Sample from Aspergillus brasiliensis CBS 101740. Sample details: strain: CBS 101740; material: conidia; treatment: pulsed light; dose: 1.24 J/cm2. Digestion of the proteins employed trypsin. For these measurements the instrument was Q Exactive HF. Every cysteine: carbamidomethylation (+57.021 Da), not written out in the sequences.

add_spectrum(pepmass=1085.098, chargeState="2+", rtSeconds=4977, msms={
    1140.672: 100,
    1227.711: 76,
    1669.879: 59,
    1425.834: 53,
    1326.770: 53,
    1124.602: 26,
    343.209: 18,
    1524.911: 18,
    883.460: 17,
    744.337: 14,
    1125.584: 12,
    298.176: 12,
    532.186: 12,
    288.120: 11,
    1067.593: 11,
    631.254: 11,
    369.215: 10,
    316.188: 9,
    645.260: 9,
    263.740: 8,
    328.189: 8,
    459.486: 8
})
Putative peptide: LDESAEVVVSPPTLYLLPAR (confidence 90%)
Monoisotopic mass: 2168.1729 Da
Share of listed intensity explained: 63%
Bonds covered: 6 of 19
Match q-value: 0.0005
From protein: Triosephosphate isomerase (ASPBRDRAFT_165916, A0A1L9UZR2)
Neutral mass: 2168.181 Da
Order taken from the database: L1-E6, P11-L17, P18-R20
Peaks accounted for: 288.120 [internal ESA]; 343.209 [y3]; 645.260 [b6]; 744.337 [b7]; 1140.672 [y10]; 1227.711 [y11]; 1326.770 [y12]; 1425.834 [y13]; 1524.911 [y14]